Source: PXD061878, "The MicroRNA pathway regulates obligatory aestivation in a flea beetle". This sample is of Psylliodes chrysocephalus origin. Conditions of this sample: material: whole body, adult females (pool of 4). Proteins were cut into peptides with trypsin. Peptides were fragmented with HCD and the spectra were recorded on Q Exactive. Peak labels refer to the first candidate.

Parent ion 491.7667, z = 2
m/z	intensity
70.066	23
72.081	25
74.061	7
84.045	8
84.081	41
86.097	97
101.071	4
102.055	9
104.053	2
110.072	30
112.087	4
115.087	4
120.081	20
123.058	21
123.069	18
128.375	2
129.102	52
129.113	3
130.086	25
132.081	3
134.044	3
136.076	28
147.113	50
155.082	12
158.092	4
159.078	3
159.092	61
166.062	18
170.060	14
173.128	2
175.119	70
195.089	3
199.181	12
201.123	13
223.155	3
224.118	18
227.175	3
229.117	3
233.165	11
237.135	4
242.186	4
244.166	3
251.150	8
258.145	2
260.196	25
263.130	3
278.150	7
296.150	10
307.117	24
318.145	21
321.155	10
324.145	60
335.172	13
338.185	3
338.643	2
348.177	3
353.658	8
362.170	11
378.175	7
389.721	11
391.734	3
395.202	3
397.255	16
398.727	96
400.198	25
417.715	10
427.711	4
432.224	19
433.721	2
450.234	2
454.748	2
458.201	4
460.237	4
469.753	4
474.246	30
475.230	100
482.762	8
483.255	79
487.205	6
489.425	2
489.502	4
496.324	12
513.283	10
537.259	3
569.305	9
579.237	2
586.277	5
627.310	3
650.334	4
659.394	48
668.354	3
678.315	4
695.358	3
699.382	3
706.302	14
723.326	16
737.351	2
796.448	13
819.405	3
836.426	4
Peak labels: y1 +K 147.113, y2 +L 260.196, y3 +H 397.255, y4 +V 496.324, y5 +Y 659.394, y6 +H 796.448, y6²⁺ 398.727, b2 +WH 324.145, b3 +Y 487.205, b4 +V 586.277, b5 +H 723.326, b5²⁺ 362.170, b6 +L 836.426, y1-H2O 129.102, y1-NH3 130.086, y2-H2O 242.186, a2 296.150, parent-H2O²⁺ 482.762, parent-NH3²⁺ 483.255, internal-HL-CO 223.155, internal-VH 237.135, internal-HL 251.150, internal-HYV 400.198, internal-YVHL 513.283, internal-HYVH 537.259, imm. V 72.081, imm. K-NH3 84.081, imm. L/I 86.097, imm. H 110.072, imm. Y 136.076, imm. W 159.092
Best match: WHYVHLK
Estimated confidence: confident
Other contenders: none
Modified residues: none | Calculated mass: 981.5185 Da | Precursor error: +0.4 ppm | Bonds covered: 6 of 6 | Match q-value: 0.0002 | Protein: Inorganic pyrophosphatase (PSYICH_LOCUS2874, A0A9P0CJ13) | Protein positions: 334-340 | Taxon: Psylliodes chrysocephalus | Measured neutral mass: 981.519 Da | Residues the ladder does not order: none